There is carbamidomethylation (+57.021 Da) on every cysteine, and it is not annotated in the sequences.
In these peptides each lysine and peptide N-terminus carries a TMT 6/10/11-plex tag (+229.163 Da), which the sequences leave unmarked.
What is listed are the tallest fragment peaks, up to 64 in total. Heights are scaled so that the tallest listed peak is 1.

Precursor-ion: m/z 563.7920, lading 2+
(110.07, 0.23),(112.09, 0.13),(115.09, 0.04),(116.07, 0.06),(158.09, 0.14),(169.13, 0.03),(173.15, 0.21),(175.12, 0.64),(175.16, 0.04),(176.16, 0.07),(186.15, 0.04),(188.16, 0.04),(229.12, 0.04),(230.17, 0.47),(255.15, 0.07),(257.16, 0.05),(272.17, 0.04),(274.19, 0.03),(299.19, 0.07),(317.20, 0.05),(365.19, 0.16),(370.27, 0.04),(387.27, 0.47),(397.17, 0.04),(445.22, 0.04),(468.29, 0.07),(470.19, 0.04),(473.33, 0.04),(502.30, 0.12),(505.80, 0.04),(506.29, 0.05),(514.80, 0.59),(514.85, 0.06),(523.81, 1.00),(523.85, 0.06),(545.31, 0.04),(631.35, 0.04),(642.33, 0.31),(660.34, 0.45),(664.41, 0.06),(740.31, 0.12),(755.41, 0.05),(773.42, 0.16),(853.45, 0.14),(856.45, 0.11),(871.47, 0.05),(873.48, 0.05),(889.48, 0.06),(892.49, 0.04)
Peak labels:
* 175.12 = y1
* 274.19 = y2
* 387.27 = y3
* 502.30 = y4
* 631.35 = y5
* 397.17 = b1
* 740.31 = b4
* 158.09 = y1-NH3
* 257.16 = y2-NH3
* 642.33 = b4-H3PO4
* 755.41 = b5-H3PO4
* 514.80 = precursor-H3PO4++
* 112.09 = R-NH3 immonium
* 230.17 = tag ion
Best hit: S[+79.9663]VEDLVR
Confidence in the match: 99%
Elemental formula: C42[13C]4H81N11[15N]O18P
Theoretical neutral mass: 1125.5634 Da
Mass error: +5.4 ppm
Matched intensity: 46%
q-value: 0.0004
Taxon: Mus musculus
Measured neutral mass: 1125.569 Da
Stretches of unproven order: none

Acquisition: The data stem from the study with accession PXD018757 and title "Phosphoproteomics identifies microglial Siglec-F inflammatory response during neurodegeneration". Organism of origin: Mus musculus. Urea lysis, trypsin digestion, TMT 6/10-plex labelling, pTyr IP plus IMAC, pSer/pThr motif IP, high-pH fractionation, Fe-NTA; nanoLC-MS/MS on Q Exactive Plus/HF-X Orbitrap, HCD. Recorded for this sample: method: TMT labelled, phosphopeptide enrichment, LC-MS/MS. Protease: trypsin. Peptides were fragmented with HCD.